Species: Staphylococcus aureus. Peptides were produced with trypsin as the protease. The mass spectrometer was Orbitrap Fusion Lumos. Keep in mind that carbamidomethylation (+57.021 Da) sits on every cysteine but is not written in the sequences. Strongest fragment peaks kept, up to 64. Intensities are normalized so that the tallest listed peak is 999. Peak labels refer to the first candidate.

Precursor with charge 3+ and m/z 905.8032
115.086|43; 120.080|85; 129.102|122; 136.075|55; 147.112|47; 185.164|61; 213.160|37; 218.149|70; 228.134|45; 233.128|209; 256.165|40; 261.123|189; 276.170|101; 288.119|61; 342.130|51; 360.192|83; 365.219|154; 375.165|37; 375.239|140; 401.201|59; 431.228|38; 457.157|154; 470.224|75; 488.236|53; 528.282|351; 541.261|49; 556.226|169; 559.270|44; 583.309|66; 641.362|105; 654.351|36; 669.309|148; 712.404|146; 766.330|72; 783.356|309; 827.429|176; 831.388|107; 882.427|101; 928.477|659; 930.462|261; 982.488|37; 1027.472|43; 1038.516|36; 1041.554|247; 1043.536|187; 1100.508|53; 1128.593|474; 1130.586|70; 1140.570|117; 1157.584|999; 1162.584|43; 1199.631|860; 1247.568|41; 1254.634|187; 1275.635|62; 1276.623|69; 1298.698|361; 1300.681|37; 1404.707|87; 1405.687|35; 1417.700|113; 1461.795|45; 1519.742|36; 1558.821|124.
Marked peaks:
y1 +K	147.112
y2 +A	218.149
y3 +F	365.219
y4 +Y	528.282
y5 +I	641.362
y6 +A	712.404
y7 +D	827.429
y8 +T	928.477
y9 +I	1041.554
y10 +S	1128.593
y11 +A	1199.631
y12 +V	1298.698
y14 +PY	1558.821
b2 +FK	276.170
b3 +V	375.239
b7	831.388
b8 +V	930.462
b9 +L	1043.536
b10 +N	1157.584
b11 +P	1254.634
b12 +Y	1417.700
y1-H2O	129.102
b4-NH3++	228.134
b23-NH3++	1276.623
internal-VL-CO	185.164
internal-VL	213.160
internal-PY-CO	233.128
internal-PY	261.123
internal-TDA	288.119
internal-PED	342.130
internal-PYV	360.192
internal-NPY	375.165
internal-ITDA	401.201
internal-PYVA	431.228
internal-PEDD	457.157
internal-PEDDV	556.226
internal-PEDDVL	669.309
Imm-F	120.080
Imm-Y	136.075
Likeliest peptide: FKVPEDDVLNPYVASITDAIYFAK
Probability correct: 99%
Molecular formula: C128H191N27O38 | Error: +1.3 ppm | Bonds covered: 19 of 23 | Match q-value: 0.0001 | Neutral mass: 2714.388 Da | Stretches of unproven order: F1-K2, P4-D7